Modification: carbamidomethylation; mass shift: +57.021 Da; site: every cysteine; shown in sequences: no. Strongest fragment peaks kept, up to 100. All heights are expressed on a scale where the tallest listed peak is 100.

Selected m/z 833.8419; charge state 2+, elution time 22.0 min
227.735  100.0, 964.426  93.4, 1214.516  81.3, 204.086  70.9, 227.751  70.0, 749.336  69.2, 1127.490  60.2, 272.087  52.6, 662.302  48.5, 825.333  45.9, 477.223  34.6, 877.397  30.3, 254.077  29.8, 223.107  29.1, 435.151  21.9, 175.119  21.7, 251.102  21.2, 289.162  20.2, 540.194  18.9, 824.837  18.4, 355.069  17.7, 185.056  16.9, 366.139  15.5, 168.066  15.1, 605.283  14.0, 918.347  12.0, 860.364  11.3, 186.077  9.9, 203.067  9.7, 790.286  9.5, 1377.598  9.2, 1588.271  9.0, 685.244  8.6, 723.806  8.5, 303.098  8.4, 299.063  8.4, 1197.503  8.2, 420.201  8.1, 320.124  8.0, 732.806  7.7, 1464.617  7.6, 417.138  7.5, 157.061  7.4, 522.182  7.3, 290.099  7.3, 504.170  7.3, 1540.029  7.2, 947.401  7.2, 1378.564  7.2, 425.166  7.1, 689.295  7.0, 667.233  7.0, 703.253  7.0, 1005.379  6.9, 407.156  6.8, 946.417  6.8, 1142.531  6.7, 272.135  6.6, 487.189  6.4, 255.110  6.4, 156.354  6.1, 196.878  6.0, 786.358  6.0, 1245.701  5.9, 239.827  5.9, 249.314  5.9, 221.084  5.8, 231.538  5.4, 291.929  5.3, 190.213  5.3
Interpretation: DSSYSYSQSGQGMNR - 99%
Modifications: none
Formula: C66H99N21O28S
Explained intensity: 64%
Backbone bonds with an ion: 13 of 14
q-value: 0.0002
Observed mass: 1665.669 Da
Fragment matches: y1 175.12, b2-H2O 185.06, b2 203.07, SY-CO internal 223.11, SY internal 251.10, b3-H2O 272.09, y2-NH3 272.14, y2 289.16, b3 290.10, y3 420.20, SSYS internal 425.17, b4-H2O 435.15, y4 477.22, b5-H2O 522.18, b5 540.19, y5 605.28, y6 662.30, b6-H2O 685.24, y12^2 689.30, b6 703.25, y13-H2O^2 723.81, y13^2 732.81, y7 749.34, b7 790.29, precursor-H2O^2 824.84, precursor-NH3^2 825.33, y8-NH3 860.36, y8 877.40, b8 918.35, y9-H2O 946.42, y9-NH3 947.40, y9 964.43, b9 1005.38, y10 1127.49, y11-NH3 1197.50, y11 1214.52, y12 1377.60, y13 1464.62

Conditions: The proteins had been digested by trypsin. Dissociation method: HCD.